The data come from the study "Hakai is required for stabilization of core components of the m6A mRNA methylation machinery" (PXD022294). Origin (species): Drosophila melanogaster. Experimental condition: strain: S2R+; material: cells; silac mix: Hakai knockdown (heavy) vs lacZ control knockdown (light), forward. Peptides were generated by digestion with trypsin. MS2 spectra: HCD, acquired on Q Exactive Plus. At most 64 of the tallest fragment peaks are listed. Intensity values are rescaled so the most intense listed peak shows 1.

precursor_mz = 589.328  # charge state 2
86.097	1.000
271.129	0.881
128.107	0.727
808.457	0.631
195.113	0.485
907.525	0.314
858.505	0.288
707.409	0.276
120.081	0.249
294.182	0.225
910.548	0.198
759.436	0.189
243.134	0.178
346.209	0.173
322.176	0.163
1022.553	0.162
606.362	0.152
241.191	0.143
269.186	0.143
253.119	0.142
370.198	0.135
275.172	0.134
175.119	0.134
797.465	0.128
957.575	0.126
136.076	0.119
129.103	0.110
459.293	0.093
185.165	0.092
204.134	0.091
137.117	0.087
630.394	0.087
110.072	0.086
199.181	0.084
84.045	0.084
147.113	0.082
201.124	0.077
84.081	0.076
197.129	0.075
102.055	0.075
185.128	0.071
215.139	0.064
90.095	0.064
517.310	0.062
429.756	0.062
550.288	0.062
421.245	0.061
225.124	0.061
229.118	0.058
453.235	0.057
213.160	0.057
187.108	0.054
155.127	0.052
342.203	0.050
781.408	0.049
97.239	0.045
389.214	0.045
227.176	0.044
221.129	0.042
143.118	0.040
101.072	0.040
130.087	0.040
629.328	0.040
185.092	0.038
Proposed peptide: [Acetyl]-LDVTTFIAAGK, fairly high, 85%; another sequence or form, very low, 15%
Formula: C54H88N12O17
Matched intensity: 60%
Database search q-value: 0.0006
From protein: Cystathionine beta-synthase (Cbs, Q9VRD9)
Species: Drosophila melanogaster
Observed mass: 1176.641 Da
Fragment assignments: immonium K-NH3 = 84.081, immonium L/I = 86.097, immonium F = 120.081, a1 = 128.107, y1-H2O = 129.103, y1-NH3 = 130.087, y1 = 147.113, int IA = 185.128, y2-NH3 = 187.108, int VT = 201.124, y2 = 204.134, a2 = 243.134, b2-H2O = 253.119, b2 = 271.129, y3 = 275.172, a3 = 342.203, y4 = 346.209, b3 = 370.198, b4-H2O = 453.235, y5 = 459.293, y6 = 606.362, y7 = 707.409, y8 = 808.457, y9 = 907.525, y10 = 1022.553